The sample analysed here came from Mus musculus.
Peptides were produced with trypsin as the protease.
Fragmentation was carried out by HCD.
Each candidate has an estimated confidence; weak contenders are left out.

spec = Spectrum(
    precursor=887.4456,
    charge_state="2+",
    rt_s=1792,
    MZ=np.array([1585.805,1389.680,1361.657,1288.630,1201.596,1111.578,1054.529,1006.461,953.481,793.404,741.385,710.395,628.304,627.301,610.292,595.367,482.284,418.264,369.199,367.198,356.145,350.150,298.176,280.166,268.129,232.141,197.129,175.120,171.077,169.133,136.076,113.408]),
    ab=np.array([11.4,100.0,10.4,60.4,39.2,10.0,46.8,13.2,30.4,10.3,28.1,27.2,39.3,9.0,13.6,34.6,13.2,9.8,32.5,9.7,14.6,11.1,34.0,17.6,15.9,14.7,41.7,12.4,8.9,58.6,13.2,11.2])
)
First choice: STPVTSFTNEDLLHGR
Match confidence: almost certain, 99%
Next best: none
Bond coverage: 12 of 15
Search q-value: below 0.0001
Source protein: Chondroitin sulfate proteoglycan 4 (Cspg4, Q8VHY0)
Protein positions: 959-974
Species: Mus musculus
Observed mass: 1772.877 Da
Residues whose order the peaks leave open: S1-T2, P3-V4, N9-E10
Ion assignments: 175.120 [y1], 232.141 [y2], 369.199 [y3], 482.284 [y4], 595.367 [y5], 710.395 [y6], 953.481 [y8], 1054.529 [y9], 1201.596 [y10], 1288.630 [y11], 1389.680 [y12], 1585.805 [y14], 793.404 [y14^2], 171.077 [b2-18], 268.129 [b3-18], 367.198 [b4-18], 169.133 [int(PV-28)], 197.129 [int(PV)], 280.166 [int(TPV-18)], 298.176 [int(TPV)]